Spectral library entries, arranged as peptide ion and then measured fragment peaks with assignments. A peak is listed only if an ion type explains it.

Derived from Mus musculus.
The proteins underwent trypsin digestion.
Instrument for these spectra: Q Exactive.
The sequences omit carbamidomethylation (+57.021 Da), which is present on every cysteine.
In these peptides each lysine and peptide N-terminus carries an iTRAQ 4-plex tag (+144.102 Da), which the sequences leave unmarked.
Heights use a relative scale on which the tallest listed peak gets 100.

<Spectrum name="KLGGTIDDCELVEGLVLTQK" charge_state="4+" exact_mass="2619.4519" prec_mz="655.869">
<mz>102.055 145.108 229.118 286.138 291.215 401.263 402.246 419.274 487.300 520.321 544.813 615.396 624.829 633.406 689.350 732.474 745.893 795.427 888.455 902.580 973.597 1088.620</mz>
<y>7 12 7 7 52 7 18 14 17 44 36 6 20 33 100 16 45 10 10 8 8 12</y>
<ion>"imm(E)" "whole tag" "internal-ID" "internal-VEG" "y1+" "y2-H2O+" "y2-NH3+" "y2+" "b7++" "y3+" "b8++" "y4-H2O+" "b9++" "y4+" "b10++" "y5+" "b11++" "b12++" "b14++" "y7+" "b7+" "b8+"</ion>
</Spectrum>
Confidence: 0.99

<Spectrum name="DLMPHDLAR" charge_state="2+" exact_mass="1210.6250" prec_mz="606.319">
<mz>110.071 145.108 158.092 175.119 235.119 260.136 345.225 350.147 359.240 373.220 427.203 474.267 476.267 504.261 708.378 839.419 952.504</mz>
<y>12 28 25 98 15 54 14 16 45 56 21 12 11 20 100 18 27</y>
<ion>"imm(H)" "whole tag" "y1-NH3+" "y1+" "internal-PH" "b1+" "a2+" "internal-PHD" "y3+" "b2+" "b6++" "y4+" "a3+" "b3+" "y6+" "y7+" "y8+"</ion>
</Spectrum>
Confidence: 0.99